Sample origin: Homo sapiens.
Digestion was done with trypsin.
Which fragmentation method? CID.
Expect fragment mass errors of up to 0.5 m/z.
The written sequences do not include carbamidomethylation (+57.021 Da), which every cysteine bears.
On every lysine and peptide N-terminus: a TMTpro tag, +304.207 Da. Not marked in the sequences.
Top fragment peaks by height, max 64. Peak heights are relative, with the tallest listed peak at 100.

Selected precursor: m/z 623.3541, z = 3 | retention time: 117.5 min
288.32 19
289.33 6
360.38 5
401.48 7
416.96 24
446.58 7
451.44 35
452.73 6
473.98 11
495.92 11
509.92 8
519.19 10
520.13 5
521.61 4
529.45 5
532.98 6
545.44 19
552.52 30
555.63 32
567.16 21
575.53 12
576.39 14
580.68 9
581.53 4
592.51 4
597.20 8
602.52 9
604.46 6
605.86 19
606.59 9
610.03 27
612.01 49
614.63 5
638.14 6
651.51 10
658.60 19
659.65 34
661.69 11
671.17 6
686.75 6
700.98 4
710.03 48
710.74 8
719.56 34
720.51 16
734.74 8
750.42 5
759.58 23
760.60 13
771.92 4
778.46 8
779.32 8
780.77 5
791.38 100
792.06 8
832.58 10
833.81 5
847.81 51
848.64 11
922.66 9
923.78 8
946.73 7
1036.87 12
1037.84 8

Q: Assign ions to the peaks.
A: y2 288.32, y3 401.48, b6^2 473.98, y8-H2O^2 509.92, y8^2 519.19, y4 529.45, b7^2 555.63, y9^2 575.53, a3 592.51, b3-H2O 602.52, b8^2 605.86, y5 658.60, b9-H2O^2 661.69, b4 719.56, b4 M+1 720.51, b10^2 734.74, y6 759.58, y6 M+1 760.60, b11^2 791.38, b5 832.58, b12^2 847.81, y7 922.66, b6 946.73

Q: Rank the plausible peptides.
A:
1) ESVVINYTEQLLR (99%)

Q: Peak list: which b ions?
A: b4, b5, b6, b7, b8, b10, b11 and b12.